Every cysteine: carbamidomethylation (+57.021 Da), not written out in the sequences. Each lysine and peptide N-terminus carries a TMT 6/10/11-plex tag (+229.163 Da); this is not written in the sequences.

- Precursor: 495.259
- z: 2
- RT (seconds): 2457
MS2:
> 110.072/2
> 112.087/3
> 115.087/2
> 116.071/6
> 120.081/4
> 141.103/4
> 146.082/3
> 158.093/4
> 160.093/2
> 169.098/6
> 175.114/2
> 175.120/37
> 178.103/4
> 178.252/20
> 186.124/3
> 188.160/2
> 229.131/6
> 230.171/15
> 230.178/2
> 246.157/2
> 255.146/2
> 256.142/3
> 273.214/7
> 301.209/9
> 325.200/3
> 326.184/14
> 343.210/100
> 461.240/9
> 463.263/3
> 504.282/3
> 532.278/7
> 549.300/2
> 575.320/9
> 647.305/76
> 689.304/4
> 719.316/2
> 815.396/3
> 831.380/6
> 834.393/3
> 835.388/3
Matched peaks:
175.12  y1 +R
246.16  y2 +A
343.21  y3 +P
689.30  y6 +CAD
301.21  b1 +A
461.24  b2 +C
532.28  b3 +A
647.31  b4 +D
815.40  b6 +PA
158.09  y1-NH3
229.13  y2-NH3
325.20  y3-H2O
326.18  y3-NH3
273.21  a1
504.28  a3
141.10  int. PA-CO
169.10  int. PA
112.09  immonium R-NH3
230.17  cleaved tag
Interpretation: ACADPAR
Chance of being right: 99%
Could also be: none found
Mods: only the fixed ones; Matched intensity: 79%; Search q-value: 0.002; Source protein: Ribulose-phosphate 3-epimerase (rpe, B8FS70); Protein positions: 201-207; Precursor neutral mass: 988.503 Da; Cleavage: one end was not made by the enzyme

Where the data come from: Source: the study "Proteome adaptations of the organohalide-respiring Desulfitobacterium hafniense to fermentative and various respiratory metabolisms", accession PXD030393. Sample species: Desulfitobacterium hafniense DCB-2. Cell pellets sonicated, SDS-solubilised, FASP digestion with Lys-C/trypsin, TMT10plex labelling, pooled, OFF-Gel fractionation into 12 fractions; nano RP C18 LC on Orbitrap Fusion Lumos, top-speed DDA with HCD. The sample: strain: DCB-2; material: cells; extract: OFF-Gel peptide fraction; fraction: 06. Digestion: trypsin. Spectra were acquired by HCD fragmentation; the instrument was Orbitrap Fusion Lumos.